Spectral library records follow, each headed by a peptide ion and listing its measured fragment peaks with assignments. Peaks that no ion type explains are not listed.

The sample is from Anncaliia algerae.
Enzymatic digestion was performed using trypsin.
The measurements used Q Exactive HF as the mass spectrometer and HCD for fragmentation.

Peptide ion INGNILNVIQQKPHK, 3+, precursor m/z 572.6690
[110.07,442] <imm. H>
[129.10,999] <y1-H2O>
[130.09,438] <y1-NH3>
[147.11,738] <y1>
[200.14,291] <a2>
[211.11,179] <b2-NH3>
[228.13,520] <b2>
[257.16,183] <a3>
[285.15,290] <b3>
[286.11,212] <int. NGN>
[381.23,452] <y3>
[382.17,193] <b4-NH3>
[399.20,162] <b4>
[495.26,146] <b5-NH3>
[509.32,182] <y4>
[602.86,217] <y10++>
[603.36,263] <y10++ 13C>
[748.41,175] <y6-NH3>
[765.43,212] <y6>
[878.52,397] <y7>
[977.59,144] <y8>
[1091.63,252] <y9>
[1204.71,169] <y10>
Posterior probability: 0.99

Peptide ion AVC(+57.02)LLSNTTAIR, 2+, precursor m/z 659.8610
[133.04,631] <imm. C(cam)>
[143.12,362] <a2>
[171.11,249] <b2>
[175.12,205] <y1>
[331.14,702] <b3>
[359.24,102] <y3>
[387.21,157] <int. C(+57.02)LL>
[444.23,124] <b4>
[561.33,95] <y5>
[675.38,175] <y6>
[745.37,86] <y7-NH3>
[762.41,999] <y7>
[875.49,765] <y8>
[988.58,303] <y9>
[1148.61,241] <y10>
Posterior probability: 0.99